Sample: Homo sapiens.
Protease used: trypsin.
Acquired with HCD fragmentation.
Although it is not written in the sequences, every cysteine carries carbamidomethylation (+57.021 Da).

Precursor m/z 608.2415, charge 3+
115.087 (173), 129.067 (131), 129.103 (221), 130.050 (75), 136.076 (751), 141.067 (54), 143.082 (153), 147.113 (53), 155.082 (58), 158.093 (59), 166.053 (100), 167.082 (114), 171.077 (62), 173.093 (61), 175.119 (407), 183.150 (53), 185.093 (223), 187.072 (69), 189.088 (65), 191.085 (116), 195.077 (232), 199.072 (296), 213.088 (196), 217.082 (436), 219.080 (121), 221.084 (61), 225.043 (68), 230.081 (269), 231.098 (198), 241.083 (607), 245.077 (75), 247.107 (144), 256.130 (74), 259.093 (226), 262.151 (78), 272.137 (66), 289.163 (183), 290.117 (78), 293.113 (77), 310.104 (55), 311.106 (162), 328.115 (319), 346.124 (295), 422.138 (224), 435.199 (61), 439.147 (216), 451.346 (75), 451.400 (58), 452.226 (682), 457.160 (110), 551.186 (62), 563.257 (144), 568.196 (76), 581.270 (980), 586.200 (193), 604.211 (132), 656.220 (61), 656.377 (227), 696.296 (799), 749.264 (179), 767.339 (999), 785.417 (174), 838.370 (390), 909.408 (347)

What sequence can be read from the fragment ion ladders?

The precursor appears at m/z 608.2415 with charge 3+; its neutral mass is 1821.703 Da.

y series, C-terminal residue first, counted from water plus a proton (19.018):
y1 175.119: +156.101 = R
y2 289.163: +114.044 = N
y3 452.226: +163.063 = Y
y4 581.270: +129.044 = E
y5 696.296: +115.026 = D
y6 767.339: +71.043 = A
y7 838.370: +71.031 = A
y8 909.408: +71.038 = A
Spacing between the final y ion and MH+: 913.30 = an unassigned stretch

b series, N-terminal end first, starting from the mass of a proton (1.007):
b2 259.093: +258.086 = perhaps E + E
b3 346.124: +87.031 = S
b5 604.211: +258.087 = perhaps E + E

Given the precursor mass, the b ion at 604.211 and the y ion at 909.408 break bonds that are 310.10 apart: a gap (could be M(+15.99) + Y, in either order)

The steps fix [258.086]S[258.087][310.10]AAADEYNR, where a mass stands for residues that they leave open.

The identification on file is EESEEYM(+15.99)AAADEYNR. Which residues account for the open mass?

EE weighs 258.085, for the gap of 258.086.
EE weighs 258.085, for the gap of 258.087.
YM(+15.99) weighs 310.099, for the gap of 310.10.
Whole peptide: calculated 1821.700 Da, measured 1821.703.

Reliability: very high, 99%
Explained peaks:
y6	767.339
y4	581.270
y5	696.296
immonium Y	136.076
y3	452.226
b2-H2O	241.083
internal ES	217.082
y1	175.119
y7	838.370
y8	909.408
b3-H2O	328.115
internal ES-H2O	199.072
b3	346.124
b2	259.093
a2	231.098
b5-H2O	586.200
y2	289.163
b6-H2O	749.264
internal AA-CO	115.087
internal YM(+15.99)	311.106
internal AA	143.082
y4-H2O	563.257
b5	604.211
internal M(+15.99)A	219.080
internal M(+15.99)A-CO	191.085
b4-H2O	457.160
internal M(+15.99)AA	290.117
internal EY	293.113
internal DE	245.077
internal AD	187.072
y2-NH3	272.137
internal ES-CO	189.088
y3-NH3	435.199
y1-NH3	158.093